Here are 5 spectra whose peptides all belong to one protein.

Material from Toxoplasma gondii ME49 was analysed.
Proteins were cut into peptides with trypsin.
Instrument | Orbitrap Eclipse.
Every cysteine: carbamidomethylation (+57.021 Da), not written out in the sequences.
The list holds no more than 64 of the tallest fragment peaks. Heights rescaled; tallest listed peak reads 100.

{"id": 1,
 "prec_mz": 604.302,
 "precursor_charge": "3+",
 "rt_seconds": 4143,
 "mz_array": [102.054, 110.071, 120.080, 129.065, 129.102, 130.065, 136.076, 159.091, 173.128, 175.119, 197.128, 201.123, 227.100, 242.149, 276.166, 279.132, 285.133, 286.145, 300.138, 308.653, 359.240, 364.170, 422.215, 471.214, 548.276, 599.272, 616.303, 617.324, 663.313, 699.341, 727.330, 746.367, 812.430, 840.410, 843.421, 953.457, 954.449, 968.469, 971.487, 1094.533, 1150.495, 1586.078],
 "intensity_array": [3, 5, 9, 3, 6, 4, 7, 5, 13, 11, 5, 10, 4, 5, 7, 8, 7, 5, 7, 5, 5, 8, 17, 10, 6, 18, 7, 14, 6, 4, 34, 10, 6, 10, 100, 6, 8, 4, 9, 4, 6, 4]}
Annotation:
  175.119 y1
  359.240 y3
  617.324 y5
  746.367 y6
  843.421 y7
  422.215 y7++
  971.487 y8
  285.133 b2
  471.214 b3
  599.272 b4
  300.138 b4++
  727.330 b5
  364.170 b5++
  840.410 b6
  968.469 b7
  953.457 y8-H2O
  954.449 y8-NH3
  227.100 int PE
  242.149 int QL
  102.054 Imm-E
  110.071 Imm-H
  120.080 Imm-F
  159.091 Imm-W
Candidate peptides:
1) HFWQQLQPEEEALR - 0.99

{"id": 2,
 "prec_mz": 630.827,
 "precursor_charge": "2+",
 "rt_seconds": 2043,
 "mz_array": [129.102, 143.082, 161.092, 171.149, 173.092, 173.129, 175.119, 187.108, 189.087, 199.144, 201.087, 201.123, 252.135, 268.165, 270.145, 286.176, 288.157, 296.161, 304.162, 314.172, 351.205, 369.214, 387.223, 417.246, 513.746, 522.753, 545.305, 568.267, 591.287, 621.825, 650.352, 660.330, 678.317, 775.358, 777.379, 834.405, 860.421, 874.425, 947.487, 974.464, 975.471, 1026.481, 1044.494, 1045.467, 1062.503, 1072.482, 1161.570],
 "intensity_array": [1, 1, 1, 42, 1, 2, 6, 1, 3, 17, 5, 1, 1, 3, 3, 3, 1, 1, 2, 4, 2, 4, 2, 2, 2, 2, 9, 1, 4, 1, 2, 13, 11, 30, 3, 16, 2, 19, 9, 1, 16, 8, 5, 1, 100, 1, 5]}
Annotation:
  175.119 y1
  304.162 y2
  417.246 y3
  545.305 y4
  660.330 y5
  775.358 y6
  874.425 y7
  975.471 y8
  1062.503 y9
  1161.570 y10
  199.144 b2
  286.176 b3
  387.223 b4
  1044.494 y9-H2O
  522.753 y9-H2O++
  268.165 b3-H2O
  369.214 b4-H2O
  171.149 a2
  621.825 precursor-H2O++
  161.092 int ST-CO
  173.129 int TV-CO
  187.108 int VS
  189.087 int ST
  201.123 int TV
  270.145 int VST-H2O
  288.157 int VST
Candidate peptides:
1) VVSTVDDQLER - 0.99
Looks chimeric with: EAILGVSGGSSQR (2+), giving b2 201.087, b3 314.172, y6 591.287, y7 678.317, y9 834.405, y10 947.487

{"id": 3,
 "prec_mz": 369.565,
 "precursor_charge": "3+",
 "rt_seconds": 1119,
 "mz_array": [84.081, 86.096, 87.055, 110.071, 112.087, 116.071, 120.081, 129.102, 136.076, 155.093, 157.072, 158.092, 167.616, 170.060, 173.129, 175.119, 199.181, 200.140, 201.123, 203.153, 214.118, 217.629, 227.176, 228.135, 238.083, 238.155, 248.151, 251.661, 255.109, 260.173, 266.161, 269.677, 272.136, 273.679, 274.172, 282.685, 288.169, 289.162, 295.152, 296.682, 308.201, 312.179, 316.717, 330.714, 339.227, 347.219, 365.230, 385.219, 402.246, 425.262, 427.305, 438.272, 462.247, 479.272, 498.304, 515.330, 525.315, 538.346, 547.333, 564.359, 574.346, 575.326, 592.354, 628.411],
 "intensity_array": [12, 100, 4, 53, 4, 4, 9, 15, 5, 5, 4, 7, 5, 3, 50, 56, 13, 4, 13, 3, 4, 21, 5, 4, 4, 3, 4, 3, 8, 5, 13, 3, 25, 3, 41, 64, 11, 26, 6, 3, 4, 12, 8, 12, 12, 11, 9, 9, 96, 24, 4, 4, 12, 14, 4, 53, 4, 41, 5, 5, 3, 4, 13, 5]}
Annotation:
  175.119 y1
  289.162 y2
  402.246 y3
  515.330 y4
  628.411 y5
  266.161 b2
  365.230 b3
  479.272 b4
  592.354 b5
  296.682 b5++
  158.092 y1-NH3
  272.136 y2-NH3
  385.219 y3-NH3
  498.304 y4-NH3
  248.151 b2-H2O
  347.219 b3-H2O
  462.247 b4-NH3
  574.346 b5-H2O
  575.326 b5-NH3
  288.169 b5-NH3++
  564.359 a5
  199.181 int IL-CO
  200.140 int NI-CO
  214.118 int VN
  227.176 int IL
  228.135 int NI
  84.081 Imm-K-NH3
  86.096 Imm-L/I
  87.055 Imm-N
  110.071 Imm-H
  112.087 Imm-R-NH3
Candidate peptides:
1) HKVNILINR - 0.99

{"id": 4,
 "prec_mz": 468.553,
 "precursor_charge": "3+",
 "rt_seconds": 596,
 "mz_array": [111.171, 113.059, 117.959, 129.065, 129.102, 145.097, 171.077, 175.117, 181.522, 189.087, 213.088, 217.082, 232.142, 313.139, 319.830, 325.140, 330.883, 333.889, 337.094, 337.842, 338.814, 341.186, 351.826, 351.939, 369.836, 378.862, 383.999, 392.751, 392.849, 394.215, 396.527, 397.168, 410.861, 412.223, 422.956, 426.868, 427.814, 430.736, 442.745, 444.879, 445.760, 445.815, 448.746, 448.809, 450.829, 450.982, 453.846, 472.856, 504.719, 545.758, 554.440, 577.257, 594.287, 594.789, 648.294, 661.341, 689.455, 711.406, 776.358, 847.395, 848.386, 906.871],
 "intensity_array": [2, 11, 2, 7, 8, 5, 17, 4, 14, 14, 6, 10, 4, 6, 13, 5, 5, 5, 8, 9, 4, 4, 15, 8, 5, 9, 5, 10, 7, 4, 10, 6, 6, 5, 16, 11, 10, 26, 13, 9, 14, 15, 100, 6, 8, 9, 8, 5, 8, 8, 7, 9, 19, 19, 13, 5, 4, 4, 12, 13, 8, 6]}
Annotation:
  175.117 y1
  232.142 y2
  577.257 y5
  648.294 y6
  776.358 y7
  847.395 y8
  545.758 y10++
  594.287 y11++
  396.527 y11+++
  217.082 b2
  189.087 a2
  594.789 y11++ iso1
Candidate peptides:
1) TDPDKAQASEEGR - 0.99

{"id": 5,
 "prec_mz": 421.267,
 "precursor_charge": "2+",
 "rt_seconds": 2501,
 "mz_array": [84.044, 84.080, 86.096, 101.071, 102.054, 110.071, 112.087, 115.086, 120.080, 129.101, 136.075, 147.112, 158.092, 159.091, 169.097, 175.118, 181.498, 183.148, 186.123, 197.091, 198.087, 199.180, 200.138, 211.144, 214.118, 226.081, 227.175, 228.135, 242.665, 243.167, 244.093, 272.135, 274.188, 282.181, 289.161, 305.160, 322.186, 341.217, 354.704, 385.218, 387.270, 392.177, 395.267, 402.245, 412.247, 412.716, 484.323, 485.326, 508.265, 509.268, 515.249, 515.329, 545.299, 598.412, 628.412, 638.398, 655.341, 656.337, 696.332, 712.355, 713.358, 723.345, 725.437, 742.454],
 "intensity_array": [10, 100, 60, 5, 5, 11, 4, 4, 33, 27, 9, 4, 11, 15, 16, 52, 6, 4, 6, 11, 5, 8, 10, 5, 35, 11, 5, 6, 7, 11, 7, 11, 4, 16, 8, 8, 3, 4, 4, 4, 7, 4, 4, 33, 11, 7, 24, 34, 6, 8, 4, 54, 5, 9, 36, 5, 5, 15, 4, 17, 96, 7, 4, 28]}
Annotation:
  175.118 y1
  289.161 y2
  402.245 y3
  515.329 y4
  628.412 y5
  742.454 y6
  214.118 b2
  158.092 y1-NH3
  272.135 y2-NH3
  385.218 y3-NH3
  197.091 b2-NH3
  186.123 a2
  341.217 int NIL
  86.096 Imm-L/I
  112.087 Imm-R-NH3
Candidate peptides:
1) VNILINR - 0.99

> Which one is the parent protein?
Transmembrane protein (TGME49_226380, S8EXL5).

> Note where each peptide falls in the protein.
HKVNILINR (175-183), VNILINR (177-183), TDPDKAQASEEGR (247-259), HFWQQLQPEEEALR (265-278), VVSTVDDQLER (318-328).

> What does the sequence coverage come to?
That is 47 of 378 residues, so 12%.